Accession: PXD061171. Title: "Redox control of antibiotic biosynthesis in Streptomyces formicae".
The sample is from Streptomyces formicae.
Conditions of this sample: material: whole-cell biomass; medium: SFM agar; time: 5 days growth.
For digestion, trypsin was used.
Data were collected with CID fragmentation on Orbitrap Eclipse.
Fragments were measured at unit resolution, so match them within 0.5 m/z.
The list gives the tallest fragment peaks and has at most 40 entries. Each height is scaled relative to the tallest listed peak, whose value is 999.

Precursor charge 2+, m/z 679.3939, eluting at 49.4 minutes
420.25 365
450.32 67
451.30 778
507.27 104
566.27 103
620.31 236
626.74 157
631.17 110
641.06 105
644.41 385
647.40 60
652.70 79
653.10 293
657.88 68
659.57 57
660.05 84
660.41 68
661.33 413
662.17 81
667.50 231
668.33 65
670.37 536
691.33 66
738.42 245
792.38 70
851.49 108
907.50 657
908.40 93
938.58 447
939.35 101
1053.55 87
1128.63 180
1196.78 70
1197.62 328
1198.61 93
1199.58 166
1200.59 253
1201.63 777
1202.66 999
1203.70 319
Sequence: (tmtpro)-DSIATDK(tmtpro) (near certain)
Formula: C46[13C]14H102N10[15N]4O20
Mass error: -1.0 ppm
Protein: Radical SAM domain protein (KY5_6968c, A0A291QKE9)
Position in protein: 89-95
Precursor neutral mass: 1356.773 Da
Residues the ladder does not order: none
Peak identities: 451.30 = y1; 907.50 = b6; 670.37 = parent-H2O^2; 938.58 = y6; 420.25 = b1; 738.42 = y4; 620.31 = b3; 667.50 = y3; 851.49 = y5; 507.27 = b2; 566.27 = y2; 908.40 = b6+i; 792.38 = b5; 691.33 = b4; 668.33 = y3+i